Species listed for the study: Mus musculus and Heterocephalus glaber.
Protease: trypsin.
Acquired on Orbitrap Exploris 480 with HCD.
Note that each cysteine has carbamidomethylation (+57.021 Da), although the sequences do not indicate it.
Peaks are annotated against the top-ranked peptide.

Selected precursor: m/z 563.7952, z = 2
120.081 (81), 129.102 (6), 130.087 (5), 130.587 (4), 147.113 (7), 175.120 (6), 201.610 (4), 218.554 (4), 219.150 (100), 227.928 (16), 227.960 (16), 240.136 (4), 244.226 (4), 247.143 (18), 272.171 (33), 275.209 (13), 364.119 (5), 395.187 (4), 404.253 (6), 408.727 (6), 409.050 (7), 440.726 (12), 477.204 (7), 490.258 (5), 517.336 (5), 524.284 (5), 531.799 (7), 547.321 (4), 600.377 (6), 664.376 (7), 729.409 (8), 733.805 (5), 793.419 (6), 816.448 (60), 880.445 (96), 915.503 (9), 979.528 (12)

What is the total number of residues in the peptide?
9 amino acid residues.

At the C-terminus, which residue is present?
The residue is lysine (K).

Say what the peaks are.
147.113: y1+ +K | 275.209: y2+ +K | 404.253: y3+ +E | 517.336: y4+ +L | 664.376: y5+ +M(ox) | 793.419: y6+ +E | 880.445: y7+ +S | 440.726: y7++ | 979.528: y8+ +V | 490.258: y8++ | 247.143: b2+ +FV | 129.102: y1-H2O+ | 130.087: y1-NH3+ | 600.377: y5-CH4SO+ | 816.448: y7-CH4SO+ | 408.727: y7-CH4SO++ | 219.150: a2+ | 531.799: prec-CH4SO++ | 364.119: SEM(ox) internal | 477.204: SEM(ox)L internal | 120.081: imm F

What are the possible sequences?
{"FVSEM(ox)LEKK": 0.99}

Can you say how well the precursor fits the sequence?
Using the theoretical m/z of 563.7943, one obtains an error of +1.6 ppm.